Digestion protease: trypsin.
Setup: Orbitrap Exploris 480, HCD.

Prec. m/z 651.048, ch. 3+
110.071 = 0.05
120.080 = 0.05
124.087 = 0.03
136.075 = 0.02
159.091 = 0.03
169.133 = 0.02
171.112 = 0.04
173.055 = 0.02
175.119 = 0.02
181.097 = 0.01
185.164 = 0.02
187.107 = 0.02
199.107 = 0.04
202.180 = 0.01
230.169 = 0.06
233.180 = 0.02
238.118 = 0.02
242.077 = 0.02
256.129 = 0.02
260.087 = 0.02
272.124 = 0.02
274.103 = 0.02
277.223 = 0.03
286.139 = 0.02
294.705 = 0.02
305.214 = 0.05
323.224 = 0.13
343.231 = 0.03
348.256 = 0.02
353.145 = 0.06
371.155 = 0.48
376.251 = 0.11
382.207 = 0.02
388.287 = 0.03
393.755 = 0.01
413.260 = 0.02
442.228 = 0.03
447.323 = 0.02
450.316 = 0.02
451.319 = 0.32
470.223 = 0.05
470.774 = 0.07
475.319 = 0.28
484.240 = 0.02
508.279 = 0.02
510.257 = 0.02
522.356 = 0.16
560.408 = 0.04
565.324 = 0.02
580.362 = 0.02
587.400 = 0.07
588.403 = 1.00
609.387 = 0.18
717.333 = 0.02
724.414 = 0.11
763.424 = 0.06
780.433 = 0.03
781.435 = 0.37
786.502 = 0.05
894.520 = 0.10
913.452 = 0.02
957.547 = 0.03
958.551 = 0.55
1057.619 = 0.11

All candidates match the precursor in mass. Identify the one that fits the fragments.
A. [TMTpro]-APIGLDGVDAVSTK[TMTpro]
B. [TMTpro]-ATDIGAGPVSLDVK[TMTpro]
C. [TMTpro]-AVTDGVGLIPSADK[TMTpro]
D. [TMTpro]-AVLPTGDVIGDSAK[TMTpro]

Choose D, [TMTpro]-AVLPTGDVIGDSAK[TMTpro]. How many b and y ions does each candidate match? 2 for A, 2 for B, 4 for C and 12 for D.

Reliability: near certain, 99%
Identified fragments:
451.319: y_1
522.356: y_2
609.387: y_3
724.414: y_4
781.435: y_5
894.520: y_6
376.251: b_1
475.319: b_2
588.403: b_3
786.502: b_5
958.551: b_7
1057.619: b_8
763.424: y_5-H2O
348.256: a_1
447.323: a_2
560.408: a_3
171.112: internal-IG
173.055: internal-GD
181.097: internal-PT-H2O
199.107: internal-PT
238.118: internal-PTG-H2O
242.077: internal-GDS-H2O
256.129: internal-PTG
260.087: internal-GDS
272.124: internal-GDV
274.103: internal-TGD
286.139: internal-IGD
371.155: internal-PTGD
470.223: internal-PTGDV
305.214: tag ion